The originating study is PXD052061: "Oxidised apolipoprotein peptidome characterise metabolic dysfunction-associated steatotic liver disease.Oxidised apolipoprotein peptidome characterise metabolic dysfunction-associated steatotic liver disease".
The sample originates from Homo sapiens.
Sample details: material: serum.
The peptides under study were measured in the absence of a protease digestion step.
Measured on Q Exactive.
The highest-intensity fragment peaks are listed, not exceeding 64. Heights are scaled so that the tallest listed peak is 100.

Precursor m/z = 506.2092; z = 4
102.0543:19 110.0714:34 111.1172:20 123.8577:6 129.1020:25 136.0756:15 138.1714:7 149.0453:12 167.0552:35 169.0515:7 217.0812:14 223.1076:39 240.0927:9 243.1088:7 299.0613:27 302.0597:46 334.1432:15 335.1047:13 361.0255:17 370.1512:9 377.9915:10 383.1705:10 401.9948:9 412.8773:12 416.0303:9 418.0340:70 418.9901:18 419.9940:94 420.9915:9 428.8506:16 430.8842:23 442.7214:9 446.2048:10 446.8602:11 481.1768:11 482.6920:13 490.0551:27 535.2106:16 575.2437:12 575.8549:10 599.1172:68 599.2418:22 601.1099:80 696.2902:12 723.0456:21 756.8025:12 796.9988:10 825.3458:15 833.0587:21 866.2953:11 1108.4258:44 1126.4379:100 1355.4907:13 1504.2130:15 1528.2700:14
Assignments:
102.05 → immonium E
110.07 → immonium H
136.08 → immonium Y
223.11 → a2
243.11 → y2
334.14 → y6++
383.17 → y4-H2O
446.20 → internal KMAD
482.69 → y9-H2O++
535.21 → y10++
599.24 → y12++
756.80 → y15++
825.35 → b7
1108.43 → y11-H2O
1126.44 → y11
Suggested sequence: SYKMADEAGSEADHEGTHS (prob. 90%)
Theoretical neutral mass: 2020.8069 Da; Share of listed intensity explained: 30%; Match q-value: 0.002; Protein match: Fibrinogen alpha chain (FGA, P02671); Protein's organism: Homo sapiens; Measured neutral mass: 2020.808 Da; Residues whose order the peaks leave open: S1-M4, A5-E7, S10-D13, H14-T17, H18-S19